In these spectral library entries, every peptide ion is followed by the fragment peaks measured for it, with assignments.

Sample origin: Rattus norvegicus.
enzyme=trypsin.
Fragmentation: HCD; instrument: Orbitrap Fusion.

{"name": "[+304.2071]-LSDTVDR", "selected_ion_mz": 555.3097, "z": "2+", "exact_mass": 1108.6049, "mz": [158.056, 158.092, 173.128, 173.499, 175.119, 207.643, 230.170, 233.180, 246.156, 273.119, 286.103, 290.146, 304.114, 305.214, 385.172, 389.214, 390.304, 418.298, 442.273, 446.236, 490.262, 505.330, 546.304, 605.289, 620.357, 692.320, 703.394, 721.405, 820.473, 880.449, 931.452, 934.460, 935.500, 937.471, 948.476, 949.475, 952.486, 953.490, 954.493, 979.478], "relInt": [42, 109, 36, 42, 999, 27, 73, 32, 28, 151, 31, 50, 30, 79, 31, 37, 43, 109, 49, 52, 606, 41, 25, 28, 262, 64, 52, 159, 38, 40, 61, 40, 74, 76, 143, 332, 235, 250, 386, 26], "ion": ["", "y1-NH3", "", "", "y1", "", "", "", "", "y2-NH3", "internal-SDT-H2O", "y2", "internal-SDT", "cleaved tag", "", "y3", "a1", "b1", "", "", "y4", "b2", "p-H2O^2+", "y5", "b3", "y6", "b4-H2O", "b4", "b5", "", "", "", "b6", "", "", "", "", "", "", ""]}
Certainty: 99%